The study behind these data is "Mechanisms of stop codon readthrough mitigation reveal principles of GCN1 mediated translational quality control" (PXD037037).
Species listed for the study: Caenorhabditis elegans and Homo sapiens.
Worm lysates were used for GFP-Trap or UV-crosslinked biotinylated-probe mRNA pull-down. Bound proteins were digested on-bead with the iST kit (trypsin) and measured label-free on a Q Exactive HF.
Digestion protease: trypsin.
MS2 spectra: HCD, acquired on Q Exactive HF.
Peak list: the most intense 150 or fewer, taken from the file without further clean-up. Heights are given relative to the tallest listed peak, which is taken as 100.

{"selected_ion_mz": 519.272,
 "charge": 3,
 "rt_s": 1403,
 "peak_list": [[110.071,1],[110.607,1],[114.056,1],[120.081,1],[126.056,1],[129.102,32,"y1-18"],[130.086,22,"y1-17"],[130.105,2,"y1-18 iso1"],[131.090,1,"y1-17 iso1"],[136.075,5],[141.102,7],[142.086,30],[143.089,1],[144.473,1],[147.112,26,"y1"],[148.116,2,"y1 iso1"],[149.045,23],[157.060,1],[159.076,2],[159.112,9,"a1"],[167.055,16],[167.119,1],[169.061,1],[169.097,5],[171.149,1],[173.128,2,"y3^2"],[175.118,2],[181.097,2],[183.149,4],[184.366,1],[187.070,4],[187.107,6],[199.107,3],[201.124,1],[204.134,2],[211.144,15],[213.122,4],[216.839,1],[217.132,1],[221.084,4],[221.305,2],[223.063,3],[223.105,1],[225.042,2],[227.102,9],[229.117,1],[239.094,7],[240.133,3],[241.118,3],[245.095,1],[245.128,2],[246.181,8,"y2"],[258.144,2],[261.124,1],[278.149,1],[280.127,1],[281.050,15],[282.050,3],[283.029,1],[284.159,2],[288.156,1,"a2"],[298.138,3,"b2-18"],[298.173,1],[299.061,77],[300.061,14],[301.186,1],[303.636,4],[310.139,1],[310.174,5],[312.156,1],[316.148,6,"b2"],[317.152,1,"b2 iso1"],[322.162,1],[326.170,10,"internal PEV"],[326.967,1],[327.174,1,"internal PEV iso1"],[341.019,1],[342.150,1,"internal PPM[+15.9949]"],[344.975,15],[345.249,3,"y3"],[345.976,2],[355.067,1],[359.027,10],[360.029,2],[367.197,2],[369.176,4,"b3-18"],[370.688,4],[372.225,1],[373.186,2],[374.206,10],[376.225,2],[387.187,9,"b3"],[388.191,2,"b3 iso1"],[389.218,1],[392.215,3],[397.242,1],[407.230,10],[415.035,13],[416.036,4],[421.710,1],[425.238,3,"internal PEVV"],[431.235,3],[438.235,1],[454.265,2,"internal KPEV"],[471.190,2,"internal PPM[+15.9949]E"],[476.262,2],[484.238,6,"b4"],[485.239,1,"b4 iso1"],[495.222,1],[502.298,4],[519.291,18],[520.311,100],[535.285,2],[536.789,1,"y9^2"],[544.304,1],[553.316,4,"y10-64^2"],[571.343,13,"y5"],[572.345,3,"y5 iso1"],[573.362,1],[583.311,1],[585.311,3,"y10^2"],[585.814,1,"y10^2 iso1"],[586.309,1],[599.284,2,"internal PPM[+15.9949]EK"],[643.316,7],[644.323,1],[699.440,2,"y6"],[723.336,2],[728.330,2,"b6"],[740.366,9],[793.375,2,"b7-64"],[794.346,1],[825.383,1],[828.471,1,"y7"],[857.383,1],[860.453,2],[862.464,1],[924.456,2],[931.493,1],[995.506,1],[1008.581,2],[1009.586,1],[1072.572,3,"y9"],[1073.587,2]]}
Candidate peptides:
#1 K[+58.0055]EAPPM[+15.9949]EKPEVVK (0.75)